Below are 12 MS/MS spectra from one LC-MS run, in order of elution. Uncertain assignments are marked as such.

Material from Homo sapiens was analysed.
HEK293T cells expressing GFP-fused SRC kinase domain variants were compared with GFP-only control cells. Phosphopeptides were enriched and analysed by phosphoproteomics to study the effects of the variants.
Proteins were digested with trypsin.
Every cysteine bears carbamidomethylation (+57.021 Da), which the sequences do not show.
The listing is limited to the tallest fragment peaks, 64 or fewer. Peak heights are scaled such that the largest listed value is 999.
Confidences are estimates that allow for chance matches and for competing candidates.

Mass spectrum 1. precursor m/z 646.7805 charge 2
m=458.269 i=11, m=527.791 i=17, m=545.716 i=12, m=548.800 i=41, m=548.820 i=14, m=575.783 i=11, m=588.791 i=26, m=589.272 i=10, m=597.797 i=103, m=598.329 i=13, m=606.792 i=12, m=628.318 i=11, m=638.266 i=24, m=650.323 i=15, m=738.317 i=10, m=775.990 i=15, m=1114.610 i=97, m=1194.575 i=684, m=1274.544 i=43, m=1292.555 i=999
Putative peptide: S(ph)RSRTS(ph)PVSR, 20% / SRS(ph)RTS(ph)PVSR, 15% / SRSRT(ph)S(ph)PVSR, 5% / S(ph)RS(ph)RTSPVSR, 5%
Measured neutral mass: 1291.546 Da
Peaks accounted for (best match):
1292.555,precursor
597.797,precursor-H3PO4++
638.266,precursor-NH3++
458.269,y4

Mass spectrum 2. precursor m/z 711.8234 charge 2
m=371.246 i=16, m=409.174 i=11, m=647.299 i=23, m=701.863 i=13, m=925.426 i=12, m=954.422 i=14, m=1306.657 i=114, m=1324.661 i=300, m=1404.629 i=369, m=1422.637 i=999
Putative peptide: EPEAASSRGS(ph)PVR, 65% / EPEAASS(ph)RGSPVR, 15% / EPEAAS(ph)SRGSPVR, 15%
Measured neutral mass: 1421.632 Da
Peaks accounted for (best match):
1422.637,precursor
647.299,y12++
371.246,y3
954.422,b10-H3PO4
925.426,y8
409.174,b4-H2O

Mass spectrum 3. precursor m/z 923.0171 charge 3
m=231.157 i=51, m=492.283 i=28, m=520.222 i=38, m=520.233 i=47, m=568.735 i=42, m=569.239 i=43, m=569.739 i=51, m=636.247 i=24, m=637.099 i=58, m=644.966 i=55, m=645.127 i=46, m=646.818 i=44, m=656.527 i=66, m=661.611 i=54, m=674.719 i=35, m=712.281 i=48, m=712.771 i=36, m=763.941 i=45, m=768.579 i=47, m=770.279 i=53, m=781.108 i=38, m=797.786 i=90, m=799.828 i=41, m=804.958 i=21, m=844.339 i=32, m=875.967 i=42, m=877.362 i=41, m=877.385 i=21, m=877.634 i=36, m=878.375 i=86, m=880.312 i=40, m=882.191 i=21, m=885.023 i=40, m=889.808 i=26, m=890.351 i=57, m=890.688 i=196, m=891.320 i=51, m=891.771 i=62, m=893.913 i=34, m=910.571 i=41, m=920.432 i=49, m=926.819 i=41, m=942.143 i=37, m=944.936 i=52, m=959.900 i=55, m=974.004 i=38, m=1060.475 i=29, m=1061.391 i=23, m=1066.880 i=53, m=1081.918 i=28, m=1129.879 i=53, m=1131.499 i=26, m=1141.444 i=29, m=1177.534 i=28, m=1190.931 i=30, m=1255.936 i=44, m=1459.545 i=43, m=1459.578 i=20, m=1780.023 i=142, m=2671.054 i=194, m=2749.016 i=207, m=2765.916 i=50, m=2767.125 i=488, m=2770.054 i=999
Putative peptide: YVTKPNS(ph)DDEDDGDEKEDDEEDK, 80% / YVT(ph)KPNSDDEDDGDEKEDDEEDK, 5%
Measured neutral mass: 2766.029 Da
Peaks accounted for (best match):
890.351,precursor-H3PO4+++
1129.879,y19-NH3++
1066.880,b18++
569.739,y9++ M+2
712.281,y12++
1459.545,b12
569.239,y9++ M+1
568.735,y9++
520.222,y4
492.283,b4
1131.499,b10-H3PO4

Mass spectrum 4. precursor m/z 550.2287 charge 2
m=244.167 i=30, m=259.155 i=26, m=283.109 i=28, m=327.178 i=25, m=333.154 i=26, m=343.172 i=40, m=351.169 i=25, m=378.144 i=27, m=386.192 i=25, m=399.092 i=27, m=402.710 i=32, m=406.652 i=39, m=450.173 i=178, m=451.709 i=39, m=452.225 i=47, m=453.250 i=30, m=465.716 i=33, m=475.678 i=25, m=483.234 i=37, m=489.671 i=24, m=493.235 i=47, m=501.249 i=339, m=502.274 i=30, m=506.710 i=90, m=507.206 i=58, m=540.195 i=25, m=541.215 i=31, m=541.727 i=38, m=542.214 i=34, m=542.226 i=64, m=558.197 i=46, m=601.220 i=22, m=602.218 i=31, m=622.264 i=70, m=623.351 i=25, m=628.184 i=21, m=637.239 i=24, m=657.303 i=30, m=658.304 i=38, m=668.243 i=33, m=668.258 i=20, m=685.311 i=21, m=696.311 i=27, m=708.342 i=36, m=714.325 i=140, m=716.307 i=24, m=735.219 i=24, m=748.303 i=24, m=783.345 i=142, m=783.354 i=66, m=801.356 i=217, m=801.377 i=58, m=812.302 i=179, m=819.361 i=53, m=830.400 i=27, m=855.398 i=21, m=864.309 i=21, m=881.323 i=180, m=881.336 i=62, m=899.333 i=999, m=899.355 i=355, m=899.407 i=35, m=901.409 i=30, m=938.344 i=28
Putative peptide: SLSGSS(ph)PCPK, 90% / SLSGS(ph)SPCPK, 10%
Elemental formula: C41H71N12O19PS
Precursor error: +1.1 ppm
Measured neutral mass: 1098.443 Da
Peaks accounted for (best match):
899.333,y8
501.249,y4
801.356,y8-H3PO4
881.323,y8-H2O
812.302,y7
450.173,y8++
714.325,y7-H3PO4
506.710,y9++
406.652,y7++
668.243,y5
541.215,precursor-H2O++
657.303,y6-H3PO4
244.167,y2
378.144,y6++
399.092,internal SGSS(ph)

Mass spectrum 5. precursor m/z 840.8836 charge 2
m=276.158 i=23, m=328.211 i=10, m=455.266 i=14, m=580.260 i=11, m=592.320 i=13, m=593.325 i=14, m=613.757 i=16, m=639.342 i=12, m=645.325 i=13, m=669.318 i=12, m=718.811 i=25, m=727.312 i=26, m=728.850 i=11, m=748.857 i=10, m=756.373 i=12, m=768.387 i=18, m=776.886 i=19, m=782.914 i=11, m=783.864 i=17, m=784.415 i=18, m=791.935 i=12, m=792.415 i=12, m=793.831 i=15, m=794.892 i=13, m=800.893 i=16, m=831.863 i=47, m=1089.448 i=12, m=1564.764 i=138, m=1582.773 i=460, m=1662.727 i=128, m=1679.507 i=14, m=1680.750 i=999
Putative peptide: NIVQHT(ph)TDSSLEEK, 30% / NIVQHTTDS(ph)SLEEK, 20% / NIVQHTTDSS(ph)LEEK, 20% / NIVQHTT(ph)DSSLEEK, 20%
Measured neutral mass: 1679.753 Da
Peaks accounted for (best match):
718.811,y12-NH3++
276.158,y2
783.864,y13++
613.757,y10++
455.266,b4
592.320,b5
1089.448,y9

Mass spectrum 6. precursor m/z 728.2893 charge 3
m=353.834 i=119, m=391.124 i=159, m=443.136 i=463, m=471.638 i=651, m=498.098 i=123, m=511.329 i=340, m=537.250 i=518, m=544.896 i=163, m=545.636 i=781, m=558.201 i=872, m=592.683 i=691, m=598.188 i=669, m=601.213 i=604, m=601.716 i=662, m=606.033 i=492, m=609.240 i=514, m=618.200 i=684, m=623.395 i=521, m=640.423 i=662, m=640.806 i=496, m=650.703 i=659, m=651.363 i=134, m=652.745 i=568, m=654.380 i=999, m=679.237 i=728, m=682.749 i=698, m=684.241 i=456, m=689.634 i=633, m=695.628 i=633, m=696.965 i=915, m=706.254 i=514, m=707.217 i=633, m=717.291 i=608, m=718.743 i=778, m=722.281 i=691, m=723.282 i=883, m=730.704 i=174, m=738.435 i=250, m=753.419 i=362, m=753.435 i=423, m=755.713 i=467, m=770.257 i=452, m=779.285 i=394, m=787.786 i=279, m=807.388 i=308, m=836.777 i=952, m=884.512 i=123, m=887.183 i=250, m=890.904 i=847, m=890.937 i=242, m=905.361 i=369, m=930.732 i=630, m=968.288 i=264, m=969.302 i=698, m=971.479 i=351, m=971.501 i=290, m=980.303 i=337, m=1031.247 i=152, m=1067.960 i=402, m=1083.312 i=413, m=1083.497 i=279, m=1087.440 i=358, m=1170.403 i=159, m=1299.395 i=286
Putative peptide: Y(ph)RSQS(ph)GEDESMNQPGPIK, 35% / Y(ph)RS(ph)QSGEDESMNQPGPIK, 30% / YRS(ph)QS(ph)GEDESMNQPGPIK, 25%
Measured neutral mass: 2181.846 Da
Peaks accounted for (best match):
836.777,b13++
722.281,precursor-H2O+++
601.716,b10-H3PO4++ M+1
695.628,precursor-H3PO4+++
707.217,b11-NH3++
601.213,b10-H3PO4++
684.241,b5-H3PO4
1083.312,b8
753.419,y7
511.329,y5
971.501,y9
1299.395,b10
787.786,b13-H3PO4++
1083.497,y10-NH3
968.288,b7

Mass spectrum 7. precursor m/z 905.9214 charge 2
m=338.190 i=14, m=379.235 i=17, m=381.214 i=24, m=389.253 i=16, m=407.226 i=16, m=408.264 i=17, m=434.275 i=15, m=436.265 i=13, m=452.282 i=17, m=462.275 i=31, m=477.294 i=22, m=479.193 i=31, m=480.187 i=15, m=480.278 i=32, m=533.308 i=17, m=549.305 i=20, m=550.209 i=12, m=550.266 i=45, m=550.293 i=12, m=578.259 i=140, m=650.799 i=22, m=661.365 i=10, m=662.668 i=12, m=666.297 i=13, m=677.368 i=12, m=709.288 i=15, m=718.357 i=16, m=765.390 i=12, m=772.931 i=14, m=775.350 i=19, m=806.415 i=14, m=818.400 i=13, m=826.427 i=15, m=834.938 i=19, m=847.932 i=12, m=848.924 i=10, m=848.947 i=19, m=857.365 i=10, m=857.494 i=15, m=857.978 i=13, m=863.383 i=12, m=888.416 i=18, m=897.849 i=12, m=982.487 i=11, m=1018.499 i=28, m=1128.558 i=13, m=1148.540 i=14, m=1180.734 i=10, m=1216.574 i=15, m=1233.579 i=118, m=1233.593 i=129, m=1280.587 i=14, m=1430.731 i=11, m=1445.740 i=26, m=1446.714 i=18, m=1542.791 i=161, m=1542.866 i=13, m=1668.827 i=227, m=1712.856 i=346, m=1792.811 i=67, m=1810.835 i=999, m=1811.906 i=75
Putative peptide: TS(ph)PLVSQNNEQGSTLR, 95%
Elemental formula: C70H120N23O31P
Precursor error: +1.3 ppm
Measured neutral mass: 1809.828 Da
Peaks accounted for:
1810.835,precursor
1542.791,y14
578.259,b5
1233.579,y11
550.266,a5
480.278,b5-H3PO4
479.193,b4
1018.499,y9
1445.740,y13
381.214,b4-H3PO4
775.350,b7-H2O
533.308,y5
389.253,y3
1216.574,y11-NH3
806.415,y15-H3PO4++
1128.558,y10-H2O
661.365,y6

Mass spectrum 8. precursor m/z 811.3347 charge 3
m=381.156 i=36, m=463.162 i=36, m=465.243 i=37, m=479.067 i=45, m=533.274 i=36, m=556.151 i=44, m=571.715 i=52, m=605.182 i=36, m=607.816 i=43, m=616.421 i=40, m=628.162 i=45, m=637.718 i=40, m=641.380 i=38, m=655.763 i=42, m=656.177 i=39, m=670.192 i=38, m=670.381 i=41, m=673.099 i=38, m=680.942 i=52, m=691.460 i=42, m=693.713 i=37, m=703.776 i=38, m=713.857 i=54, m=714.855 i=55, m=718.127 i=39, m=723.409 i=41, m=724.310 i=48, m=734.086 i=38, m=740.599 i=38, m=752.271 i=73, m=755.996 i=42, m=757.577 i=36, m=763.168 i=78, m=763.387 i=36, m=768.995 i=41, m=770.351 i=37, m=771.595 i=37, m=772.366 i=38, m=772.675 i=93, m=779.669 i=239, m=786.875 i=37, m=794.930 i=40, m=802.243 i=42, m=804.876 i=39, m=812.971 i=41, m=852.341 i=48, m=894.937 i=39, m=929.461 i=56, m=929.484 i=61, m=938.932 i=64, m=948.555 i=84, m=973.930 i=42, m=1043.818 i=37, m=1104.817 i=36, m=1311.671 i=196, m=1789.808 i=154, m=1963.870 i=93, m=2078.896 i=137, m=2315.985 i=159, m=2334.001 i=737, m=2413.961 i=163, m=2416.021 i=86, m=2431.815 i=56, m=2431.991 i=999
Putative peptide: S(ph)WDSSS(ph)PVDRPEPEAASPTTR, 60% / S(ph)WDSS(ph)SPVDRPEPEAASPTTR, 15% / SWDS(ph)SS(ph)PVDRPEPEAASPTTR, 10%
Measured neutral mass: 2430.982 Da
Peaks accounted for (best match):
2431.991,precursor
1311.671,y12
1789.808,y16
2078.896,y19
1963.870,y18
752.271,b12++
938.932,y17++
929.461,y9
713.857,y13++
556.151,b4
973.930,y18-NH3++
465.243,y9++
763.387,y14++

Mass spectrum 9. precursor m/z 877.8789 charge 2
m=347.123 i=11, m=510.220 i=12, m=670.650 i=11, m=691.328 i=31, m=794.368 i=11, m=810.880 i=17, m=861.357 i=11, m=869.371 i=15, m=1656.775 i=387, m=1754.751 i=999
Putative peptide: S(ph)EESLTSLHAVDGDSK, 25% / SEESLTS(ph)LHAVDGDSK, 15% / SEES(ph)LTSLHAVDGDSK, 10% / SEESLT(ph)SLHAVDGDSK, 5%
Measured neutral mass: 1753.743 Da
Peaks accounted for (best match):
1754.751,precursor
691.328,y7
869.371,precursor-NH3++
794.368,y15++

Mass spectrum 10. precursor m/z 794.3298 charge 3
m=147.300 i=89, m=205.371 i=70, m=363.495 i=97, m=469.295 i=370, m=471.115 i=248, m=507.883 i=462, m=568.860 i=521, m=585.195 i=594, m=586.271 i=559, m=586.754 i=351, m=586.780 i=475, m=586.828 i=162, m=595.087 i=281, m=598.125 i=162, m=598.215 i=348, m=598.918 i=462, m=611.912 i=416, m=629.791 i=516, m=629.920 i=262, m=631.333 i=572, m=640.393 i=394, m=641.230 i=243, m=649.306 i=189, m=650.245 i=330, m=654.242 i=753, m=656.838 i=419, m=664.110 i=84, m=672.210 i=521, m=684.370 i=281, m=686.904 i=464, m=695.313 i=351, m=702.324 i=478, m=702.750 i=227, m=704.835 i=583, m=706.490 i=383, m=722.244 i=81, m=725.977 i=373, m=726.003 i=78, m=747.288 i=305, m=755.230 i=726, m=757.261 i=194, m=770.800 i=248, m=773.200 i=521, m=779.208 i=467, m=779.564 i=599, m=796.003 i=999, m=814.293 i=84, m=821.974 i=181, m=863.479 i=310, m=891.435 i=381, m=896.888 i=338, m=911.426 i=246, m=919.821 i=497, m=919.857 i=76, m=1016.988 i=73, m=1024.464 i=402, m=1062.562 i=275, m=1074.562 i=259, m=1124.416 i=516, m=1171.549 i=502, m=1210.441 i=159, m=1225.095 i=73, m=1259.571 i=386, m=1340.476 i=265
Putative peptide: RSS(ph)PDDGNDVSPY(ph)SLSPVSNK, 40% / RS(ph)SPDDGNDVSPY(ph)SLSPVSNK, 10%
Measured neutral mass: 2379.968 Da
Peaks accounted for (best match):
654.242,b12++
631.333,y6
586.271,y10++
629.791,y11++
1171.549,y10
1210.441,b11

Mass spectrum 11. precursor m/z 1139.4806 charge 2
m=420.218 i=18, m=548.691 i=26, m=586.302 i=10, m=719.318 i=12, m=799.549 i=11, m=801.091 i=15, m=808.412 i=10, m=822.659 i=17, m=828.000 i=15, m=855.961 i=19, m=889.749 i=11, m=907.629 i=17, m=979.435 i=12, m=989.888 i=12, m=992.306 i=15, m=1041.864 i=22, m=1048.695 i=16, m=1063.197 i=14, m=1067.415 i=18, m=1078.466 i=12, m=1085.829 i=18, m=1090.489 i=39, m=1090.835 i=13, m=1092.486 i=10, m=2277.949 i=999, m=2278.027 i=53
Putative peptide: SSSVSPSSWKS(ph)PPAS(ph)PESWK, 40%
Measured neutral mass: 2276.947 Da
Peaks accounted for:
2277.949,precursor
1090.489,precursor-H3PO4++
420.218,y3
719.318,b8
1078.466,y9

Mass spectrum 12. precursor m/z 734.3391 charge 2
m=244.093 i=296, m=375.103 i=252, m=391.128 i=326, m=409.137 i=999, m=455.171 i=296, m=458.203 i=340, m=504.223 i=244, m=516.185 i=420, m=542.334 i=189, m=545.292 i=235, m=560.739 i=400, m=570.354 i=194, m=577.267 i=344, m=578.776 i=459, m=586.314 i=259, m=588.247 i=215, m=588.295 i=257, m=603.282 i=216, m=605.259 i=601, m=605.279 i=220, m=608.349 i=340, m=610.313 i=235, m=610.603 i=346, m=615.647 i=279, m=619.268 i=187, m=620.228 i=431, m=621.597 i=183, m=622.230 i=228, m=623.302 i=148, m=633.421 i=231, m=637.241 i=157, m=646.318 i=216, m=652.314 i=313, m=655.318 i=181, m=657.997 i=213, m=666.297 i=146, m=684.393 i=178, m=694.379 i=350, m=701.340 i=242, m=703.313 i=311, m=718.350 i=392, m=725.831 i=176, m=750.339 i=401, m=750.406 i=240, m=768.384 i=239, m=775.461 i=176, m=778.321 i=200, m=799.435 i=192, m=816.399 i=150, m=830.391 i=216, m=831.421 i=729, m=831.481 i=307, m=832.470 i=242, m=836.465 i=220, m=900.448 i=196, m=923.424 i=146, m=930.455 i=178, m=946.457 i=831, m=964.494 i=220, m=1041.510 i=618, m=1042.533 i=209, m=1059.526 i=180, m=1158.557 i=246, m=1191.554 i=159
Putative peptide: M(ox)LDQTLLDLNEM(ox), 90%
Elemental formula: C60H102N14O24S2
Precursor error: +0.2 ppm
Measured neutral mass: 1466.664 Da
Peaks accounted for:
409.137,y3
946.457,b8
831.421,b7
1041.510,b9-H2O
605.259,b5
620.228,y5-NH3
750.339,y6
718.350,b6
577.267,a5
391.128,y3-H2O
1042.533,b9-NH3
1059.526,b9
725.831,precursor-NH3++
637.241,y5